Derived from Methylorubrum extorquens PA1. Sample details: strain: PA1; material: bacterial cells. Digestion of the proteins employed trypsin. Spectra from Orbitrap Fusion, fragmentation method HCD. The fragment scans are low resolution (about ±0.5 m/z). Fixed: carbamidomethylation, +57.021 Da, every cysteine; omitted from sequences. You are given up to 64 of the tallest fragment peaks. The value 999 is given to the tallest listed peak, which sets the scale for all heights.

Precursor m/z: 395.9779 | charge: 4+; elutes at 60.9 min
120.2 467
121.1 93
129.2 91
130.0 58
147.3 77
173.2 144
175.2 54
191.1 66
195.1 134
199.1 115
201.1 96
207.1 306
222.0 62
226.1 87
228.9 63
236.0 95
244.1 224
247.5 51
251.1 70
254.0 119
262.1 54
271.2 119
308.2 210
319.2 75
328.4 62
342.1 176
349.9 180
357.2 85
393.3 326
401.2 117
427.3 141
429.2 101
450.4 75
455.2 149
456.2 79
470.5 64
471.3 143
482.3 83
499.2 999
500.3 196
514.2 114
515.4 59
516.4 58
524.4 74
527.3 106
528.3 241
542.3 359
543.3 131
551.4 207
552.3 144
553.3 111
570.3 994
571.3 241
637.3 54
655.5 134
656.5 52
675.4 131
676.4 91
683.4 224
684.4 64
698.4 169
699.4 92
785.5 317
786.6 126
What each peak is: y1 = 147.3; y2 = 244.1; y3 = 357.2; y5 = 551.4; y6 = 698.4; y6 2+ = 349.9; y7 = 785.5; y7 2+ = 393.3; b2 = 271.2; b4 = 499.2; b5 = 570.3; b6 = 683.4; y1-H2O = 129.2; b4-NH3 = 482.3; a4 = 471.3; imm(F) = 120.2; b4 isotope = 500.3; b5 isotope = 571.3; b6 isotope = 684.4; y6 isotope = 699.4; y7 isotope = 786.6
Best hit: NRLDAIISFGHLPK
Chance of being right: 0.99
Modifications: none
Monoisotopic mass: 1579.8835 Da
Error: -0.6 ppm
Explained intensity: 53%
Bond coverage: 10 of 13
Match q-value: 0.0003
Source protein: ATP-dependent Clp protease ATP-binding subunit ClpA (clpA, A0A1S1P5W2)
Taxon: Methylorubrum extorquens
Neutral mass: 1579.882 Da